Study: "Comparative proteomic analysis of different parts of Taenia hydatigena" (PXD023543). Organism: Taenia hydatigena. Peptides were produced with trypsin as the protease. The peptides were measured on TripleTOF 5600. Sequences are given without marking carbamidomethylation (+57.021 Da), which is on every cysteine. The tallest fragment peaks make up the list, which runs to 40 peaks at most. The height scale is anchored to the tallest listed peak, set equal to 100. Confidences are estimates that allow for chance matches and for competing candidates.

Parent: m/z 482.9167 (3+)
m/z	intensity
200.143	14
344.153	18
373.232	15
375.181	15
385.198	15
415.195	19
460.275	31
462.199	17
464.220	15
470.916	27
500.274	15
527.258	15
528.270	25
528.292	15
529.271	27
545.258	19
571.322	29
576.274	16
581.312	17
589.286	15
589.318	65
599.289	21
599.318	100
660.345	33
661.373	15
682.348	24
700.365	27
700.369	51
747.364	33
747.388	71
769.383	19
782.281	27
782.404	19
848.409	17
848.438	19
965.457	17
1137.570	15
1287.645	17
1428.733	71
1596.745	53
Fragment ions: 460.275 [y4], 589.318 [y5 +E], 660.345 [y6 +A], 747.388 [y7 +S], 848.438 [y8 +T], 589.286 [y11++ +EEA], 528.270 [b4], 599.318 [b5 +A], 700.365 [b6 +T], 581.312 [b5-H2O], 682.348 [b6-H2O], 769.383 [b7-H2O], 385.198 [b7-H2O++], 571.322 [a5], 415.195 [int REE]
First choice: LREEATSAEDVVK (confidence 0.99)
Precursor mass error: -5.5 ppm
Share of listed intensity explained: 47%
Residues whose order the peaks leave open: L1-R2, D10-K13